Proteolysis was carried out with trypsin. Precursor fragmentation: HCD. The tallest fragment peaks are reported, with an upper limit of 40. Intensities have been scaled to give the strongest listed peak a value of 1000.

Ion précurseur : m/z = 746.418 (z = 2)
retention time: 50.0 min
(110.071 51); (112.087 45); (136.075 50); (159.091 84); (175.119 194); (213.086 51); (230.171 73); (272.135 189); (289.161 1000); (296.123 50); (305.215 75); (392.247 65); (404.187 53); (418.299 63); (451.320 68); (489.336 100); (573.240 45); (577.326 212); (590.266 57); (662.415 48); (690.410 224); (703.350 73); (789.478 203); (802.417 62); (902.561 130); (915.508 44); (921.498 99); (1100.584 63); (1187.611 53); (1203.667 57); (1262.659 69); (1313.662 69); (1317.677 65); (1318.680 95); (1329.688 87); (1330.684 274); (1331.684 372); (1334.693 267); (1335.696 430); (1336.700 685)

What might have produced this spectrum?
[TMTpro]-SGQIVLWDNR (0.99)

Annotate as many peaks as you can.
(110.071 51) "?"; (112.087 45) "R-NH3 immonium"; (136.075 50) "?"; (159.091 84) "W immonium"; (175.119 194) "y1"; (213.086 51) "?"; (230.171 73) "?"; (272.135 189) "y2-NH3"; (289.161 1000) "y2"; (296.123 50) "?"; (305.215 75) "tag ion"; (392.247 65) "b1"; (404.187 53) "y3"; (418.299 63) "?"; (451.320 68) "?"; (489.336 100) "?"; (573.240 45) "y4-NH3"; (577.326 212) "b3"; (590.266 57) "y4"; (662.415 48) "a4"; (690.410 224) "b4"; (703.350 73) "y5"; (789.478 203) "b5"; (802.417 62) "y6"; (902.561 130) "b6"; (915.508 44) "y7"; (921.498 99) "?"; (1100.584 63) "y9"; (1187.611 53) "?"; (1203.667 57) "b8"; (1262.659 69) "?"; (1313.662 69) "?"; (1317.677 65) "?"; (1318.680 95) "?"; (1329.688 87) "?"; (1330.684 274) "?"; (1331.684 372) "?"; (1334.693 267) "?"; (1335.696 430) "?"; (1336.700 685) "?"